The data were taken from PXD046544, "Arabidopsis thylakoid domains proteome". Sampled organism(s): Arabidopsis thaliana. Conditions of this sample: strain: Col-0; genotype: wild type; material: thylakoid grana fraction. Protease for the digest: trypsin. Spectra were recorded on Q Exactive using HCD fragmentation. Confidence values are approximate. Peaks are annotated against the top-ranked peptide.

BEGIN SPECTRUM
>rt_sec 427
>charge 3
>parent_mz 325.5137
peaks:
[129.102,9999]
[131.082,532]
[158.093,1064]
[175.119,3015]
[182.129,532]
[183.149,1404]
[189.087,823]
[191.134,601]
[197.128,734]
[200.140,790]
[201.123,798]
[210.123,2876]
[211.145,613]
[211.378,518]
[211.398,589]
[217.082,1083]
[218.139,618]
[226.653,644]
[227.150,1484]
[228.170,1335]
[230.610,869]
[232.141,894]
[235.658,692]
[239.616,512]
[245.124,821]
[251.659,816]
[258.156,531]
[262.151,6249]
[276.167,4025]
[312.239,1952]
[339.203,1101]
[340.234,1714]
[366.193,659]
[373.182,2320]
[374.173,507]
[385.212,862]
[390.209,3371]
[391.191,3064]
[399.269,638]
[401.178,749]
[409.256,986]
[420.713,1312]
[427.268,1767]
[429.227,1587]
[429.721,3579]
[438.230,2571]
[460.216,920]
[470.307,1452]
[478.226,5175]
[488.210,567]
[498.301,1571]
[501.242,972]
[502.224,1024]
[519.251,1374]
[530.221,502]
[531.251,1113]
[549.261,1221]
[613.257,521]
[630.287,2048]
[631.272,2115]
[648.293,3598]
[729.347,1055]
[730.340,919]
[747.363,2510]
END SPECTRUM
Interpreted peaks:
ion	m/z
y1	175.12
y2	276.17
y3	390.21
y4	519.25
y5	648.29
y6	747.36
y7++	438.23
b2	228.17
y1-NH3	158.09
y2-H2O	258.16
y3-NH3	373.18
y4-H2O	501.24
y4-NH3	502.22
y5-H2O	630.29
y5-NH3	631.27
y6-H2O	729.35
y6-NH3	730.34
y7-H2O++	429.23
y7-NH3++	429.72
b2-NH3	211.15
Top candidate: VKVEENTR (prob. 99%)
PTMs: none
Elemental formula: C40H71N13O15
Calculated monoisotopic mass: 973.5193 Da
Mass error: +0.0 ppm
Explained intensity: 39%
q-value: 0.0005
Order not fixed by the main ion series: none